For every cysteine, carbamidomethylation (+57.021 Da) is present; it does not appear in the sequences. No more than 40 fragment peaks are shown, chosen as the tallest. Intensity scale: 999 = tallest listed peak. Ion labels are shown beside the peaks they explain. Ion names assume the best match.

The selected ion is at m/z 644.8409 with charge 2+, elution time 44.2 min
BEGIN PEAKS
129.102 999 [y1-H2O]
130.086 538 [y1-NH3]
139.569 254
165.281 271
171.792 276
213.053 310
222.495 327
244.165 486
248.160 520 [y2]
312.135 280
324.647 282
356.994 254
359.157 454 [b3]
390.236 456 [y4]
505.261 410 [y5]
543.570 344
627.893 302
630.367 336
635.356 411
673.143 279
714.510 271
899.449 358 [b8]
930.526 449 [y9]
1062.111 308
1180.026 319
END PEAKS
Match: KDDLQAIDAATK
Match probability: 90%
Could also be: n/a
Modifications: none; Molecular formula: C54H93N15O21; Monoisotopic mass: 1287.6670 Da; Error: +0.2 ppm; Cleavages seen: 4 of 11; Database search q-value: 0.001; Protein match: Midasin (LOC113494871, A0A7E5VLK3); Position in protein: 4963-4974; Precursor neutral mass: 1287.667 Da; Residues the ladder does not order: K1-D3, L4-I7, T11-K12

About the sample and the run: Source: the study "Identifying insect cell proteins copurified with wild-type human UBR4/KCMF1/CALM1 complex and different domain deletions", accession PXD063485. Biological source: Trichoplusia ni. Recorded for this sample: strain: High Five cells; material: purified recombinant human UBR4/KCMF1/CALM1 complex with copurified insect proteins; extract: HisTrap affinity and size-exclusion purification. Proteins were proteolysed with trypsin. Run on Orbitrap Exploris 480, fragmented with HCD.